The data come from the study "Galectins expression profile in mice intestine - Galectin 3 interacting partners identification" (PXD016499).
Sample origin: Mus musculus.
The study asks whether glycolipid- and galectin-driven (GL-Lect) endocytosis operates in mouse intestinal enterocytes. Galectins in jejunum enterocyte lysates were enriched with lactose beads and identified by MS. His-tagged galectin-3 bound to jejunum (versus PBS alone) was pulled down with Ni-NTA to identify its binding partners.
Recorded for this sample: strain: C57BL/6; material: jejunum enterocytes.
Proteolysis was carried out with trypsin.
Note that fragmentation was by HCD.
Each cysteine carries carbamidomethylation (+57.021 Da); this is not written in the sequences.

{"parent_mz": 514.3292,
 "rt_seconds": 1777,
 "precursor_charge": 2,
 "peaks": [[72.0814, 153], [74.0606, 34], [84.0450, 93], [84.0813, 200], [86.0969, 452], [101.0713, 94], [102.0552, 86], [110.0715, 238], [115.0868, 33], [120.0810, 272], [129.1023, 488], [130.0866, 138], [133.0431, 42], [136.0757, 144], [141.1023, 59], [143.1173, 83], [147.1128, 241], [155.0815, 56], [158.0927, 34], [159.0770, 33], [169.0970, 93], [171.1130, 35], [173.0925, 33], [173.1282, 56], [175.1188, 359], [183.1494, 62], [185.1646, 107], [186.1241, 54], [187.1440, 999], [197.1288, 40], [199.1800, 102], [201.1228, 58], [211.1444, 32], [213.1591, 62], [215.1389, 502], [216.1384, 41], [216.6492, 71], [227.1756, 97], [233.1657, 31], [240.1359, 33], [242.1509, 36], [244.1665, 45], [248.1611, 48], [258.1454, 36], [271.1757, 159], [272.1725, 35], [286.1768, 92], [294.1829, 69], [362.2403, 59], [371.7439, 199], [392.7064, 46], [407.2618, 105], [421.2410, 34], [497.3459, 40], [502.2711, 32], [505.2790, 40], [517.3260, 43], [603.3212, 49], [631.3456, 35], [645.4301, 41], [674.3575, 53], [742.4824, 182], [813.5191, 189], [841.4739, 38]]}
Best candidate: TIAPALVSKK - high
Modified residues: none
Molecular formula: C47H86N12O13
Calculated monoisotopic mass: 1026.6437 Da
Precursor error: +0.1 ppm
Intensity explained: 59%
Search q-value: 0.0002
Order not shown by the fragments: T1-I2, A5-V7, S8-K9
Peaks accounted for: 72.0814 [imm. V], 74.0606 [a1], 84.0813 [imm. K-NH3], 86.0969 [imm. L/I], 129.1023 [y1-H2O], 130.0866 [y1-NH3], 141.1023 [int. AP-CO], 147.1128 [y1], 169.0970 [int. AP], 185.1646 [int. LV-CO], 187.1440 [a2], 197.1288 [b2-H2O], 213.1591 [int. LV], 215.1389 [b2], 240.1359 [int. APA], 286.1768 [b3], 362.2403 [y3], 371.7439 [y7 2+], 407.2618 [y8 2+], 645.4301 [y6], 742.4824 [y7], 813.5191 [y8]